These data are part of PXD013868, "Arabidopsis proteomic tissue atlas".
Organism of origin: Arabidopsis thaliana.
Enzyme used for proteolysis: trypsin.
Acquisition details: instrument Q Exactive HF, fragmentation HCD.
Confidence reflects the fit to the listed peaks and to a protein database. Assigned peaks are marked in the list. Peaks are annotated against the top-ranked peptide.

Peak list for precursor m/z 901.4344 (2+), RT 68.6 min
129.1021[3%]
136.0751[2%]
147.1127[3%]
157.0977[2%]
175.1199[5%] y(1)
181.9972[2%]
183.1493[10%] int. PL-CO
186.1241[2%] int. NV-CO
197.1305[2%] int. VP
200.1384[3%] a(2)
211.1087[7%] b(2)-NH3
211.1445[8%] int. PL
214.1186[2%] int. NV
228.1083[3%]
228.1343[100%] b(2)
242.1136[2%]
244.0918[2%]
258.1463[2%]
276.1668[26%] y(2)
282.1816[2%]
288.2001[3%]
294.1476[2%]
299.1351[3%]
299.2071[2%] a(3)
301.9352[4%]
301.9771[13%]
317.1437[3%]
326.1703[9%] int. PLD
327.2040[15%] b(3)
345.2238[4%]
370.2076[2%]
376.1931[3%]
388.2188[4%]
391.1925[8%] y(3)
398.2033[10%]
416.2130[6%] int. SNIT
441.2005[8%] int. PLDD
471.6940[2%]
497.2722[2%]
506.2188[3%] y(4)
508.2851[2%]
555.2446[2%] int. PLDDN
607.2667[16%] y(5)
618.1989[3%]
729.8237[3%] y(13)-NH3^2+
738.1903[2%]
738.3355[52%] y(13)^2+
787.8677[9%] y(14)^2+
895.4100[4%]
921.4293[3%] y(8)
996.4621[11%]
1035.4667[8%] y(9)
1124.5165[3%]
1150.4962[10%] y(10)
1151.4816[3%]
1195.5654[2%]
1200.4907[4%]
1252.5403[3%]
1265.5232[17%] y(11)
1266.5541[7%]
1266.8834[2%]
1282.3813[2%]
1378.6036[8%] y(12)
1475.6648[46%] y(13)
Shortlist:
- LNVPLDDNSNITDDTR 99%
Mods: none; Calculated monoisotopic mass: 1800.8490 Da; Mass error: +2.9 ppm; Intensity explained: 75%; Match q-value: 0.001; Neutral mass: 1800.854 Da; Specificity: one end was not made by the enzyme; Stretches of unproven order: L1-N2, S9-I11